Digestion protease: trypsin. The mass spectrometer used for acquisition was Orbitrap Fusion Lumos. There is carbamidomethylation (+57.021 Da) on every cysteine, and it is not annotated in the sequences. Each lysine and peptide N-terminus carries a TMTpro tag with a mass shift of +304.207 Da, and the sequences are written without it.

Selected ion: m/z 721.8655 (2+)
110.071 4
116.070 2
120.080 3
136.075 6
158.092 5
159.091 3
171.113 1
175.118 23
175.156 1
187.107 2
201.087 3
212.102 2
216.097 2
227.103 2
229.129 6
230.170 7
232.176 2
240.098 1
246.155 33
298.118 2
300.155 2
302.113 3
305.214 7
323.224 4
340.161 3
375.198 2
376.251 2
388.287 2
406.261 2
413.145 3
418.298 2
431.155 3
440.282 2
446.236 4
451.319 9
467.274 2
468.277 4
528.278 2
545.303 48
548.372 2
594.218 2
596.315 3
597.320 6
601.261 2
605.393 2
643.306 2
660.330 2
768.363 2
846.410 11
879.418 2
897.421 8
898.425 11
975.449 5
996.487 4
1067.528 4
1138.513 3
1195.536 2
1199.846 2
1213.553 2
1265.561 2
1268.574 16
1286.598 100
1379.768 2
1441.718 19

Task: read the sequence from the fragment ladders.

Since the precursor at m/z 721.8655 has charge 2+, its neutral mass is 1441.716 Da.

y ladder, read from the C-terminal end, beginning with water plus a proton (19.018):
y1 175.118: +156.100 = R
y2 246.155: +71.037 = A
y3 375.198: +129.043 = E
y4 446.236: +71.038 = A
y5 545.303: +99.067 = V
y6 660.330: +115.027 = D
y7 846.410: +186.080 = W
y8 975.449: +129.039 = E
Subtracting the last y ion from MH+: 467.27 = Y with the terminal +304.21

b ions: N-terminus first, starting mass one proton (1.007):
b1 468.277: +467.270 = Y with the terminal +304.21
b2 597.320: +129.043 = E
b4 898.425: +301.105 = a gap that could be D + W

The peptide YEWDVAEAR is the match, with a theoretical mass of 1441.716 Da.

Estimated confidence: confident
Matched peaks: [(136.075, "imm. Y"), (158.092, "y(1)-NH3"), (159.091, "imm. W"), (171.113, "int VA"), (175.118, "y(1)"), (201.087, "int AE"), (229.129, "y(2)-NH3"), (246.155, "y(2)"), (300.155, "int VAE"), (302.113, "int WD"), (305.214, "intact tag"), (375.198, "y(3)"), (413.145, "int EWD-H2O"), (431.155, "int EWD"), (440.282, "a(1)"), (446.236, "y(4)"), (468.277, "b(1)"), (528.278, "y(5)-NH3"), (545.303, "y(5)"), (597.320, "b(2)"), (643.306, "y(6)-NH3"), (660.330, "y(6)"), (846.410, "y(7)"), (898.425, "b(4)"), (975.449, "y(8)")]